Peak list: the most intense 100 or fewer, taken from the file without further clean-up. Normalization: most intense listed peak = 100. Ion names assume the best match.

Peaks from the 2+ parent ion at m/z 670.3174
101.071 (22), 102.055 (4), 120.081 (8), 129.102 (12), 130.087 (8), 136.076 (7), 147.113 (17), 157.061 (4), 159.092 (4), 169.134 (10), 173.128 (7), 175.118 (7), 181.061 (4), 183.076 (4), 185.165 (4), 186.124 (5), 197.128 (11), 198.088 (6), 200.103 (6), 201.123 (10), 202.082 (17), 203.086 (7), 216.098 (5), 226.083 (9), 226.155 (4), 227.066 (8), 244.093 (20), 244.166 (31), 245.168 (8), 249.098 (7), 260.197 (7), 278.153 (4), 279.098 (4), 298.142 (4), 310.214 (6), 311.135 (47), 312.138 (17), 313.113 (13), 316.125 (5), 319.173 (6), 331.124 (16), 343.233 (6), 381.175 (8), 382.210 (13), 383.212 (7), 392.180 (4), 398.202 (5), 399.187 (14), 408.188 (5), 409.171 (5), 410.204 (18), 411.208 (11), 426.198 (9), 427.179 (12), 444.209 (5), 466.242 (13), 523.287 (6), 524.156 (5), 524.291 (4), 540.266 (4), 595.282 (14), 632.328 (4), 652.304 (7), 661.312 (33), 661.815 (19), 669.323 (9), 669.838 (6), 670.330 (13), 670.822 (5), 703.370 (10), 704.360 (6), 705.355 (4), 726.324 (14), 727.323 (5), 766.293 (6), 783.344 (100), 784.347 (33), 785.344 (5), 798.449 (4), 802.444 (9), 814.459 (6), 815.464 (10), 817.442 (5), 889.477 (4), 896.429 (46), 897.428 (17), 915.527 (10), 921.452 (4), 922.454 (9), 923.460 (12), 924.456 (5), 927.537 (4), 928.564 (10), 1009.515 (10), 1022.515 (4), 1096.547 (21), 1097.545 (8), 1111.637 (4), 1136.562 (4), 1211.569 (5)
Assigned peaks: 101.071 a1; 102.055 immonium E; 120.081 immonium F; 173.128 SL-CO internal; 175.118 y1; 201.123 SL internal; 216.098 a2; 226.083 b2-H2O; 227.066 b2-NH3; 244.093 b2; 313.113 b3-H2O; 319.173 y3; 331.124 b3; 392.180 y7²⁺; 426.198 b4-H2O; 427.179 b4-NH3; 444.209 b4; 466.242 y4; 540.266 b5-NH3; 595.282 y5; 661.312 prec-H2O²⁺; 661.815 prec-H2O²⁺ isotope; 726.324 y6; 727.323 y6 isotope; 783.344 y7; 784.347 y7 isotope; 785.344 y7 2nd isotope; 896.429 y8; 897.428 y8 isotope; 1009.515 y9; 1096.547 y10; 1097.545 y10 isotope; 1211.569 y11
Candidates:
1. QDSLLGMEFSGR, 0.99
Theoretical neutral mass: 1338.6238 Da
Bonds covered: 10 of 11
Protein: Fatty acid synthase (FASN, P49327)
Position in protein: 1595-1606
Taxon: Homo sapiens
Observed mass: 1338.620 Da

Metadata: The sample was sourced from Homo sapiens. Sample conditions: run type: fraction series; strain: Hep3B; material: cells; health: hepatocellular carcinoma; method: Q Exactive, data-dependent LC-MS/MS; fraction: fraction 5. The fragments were produced by HCD.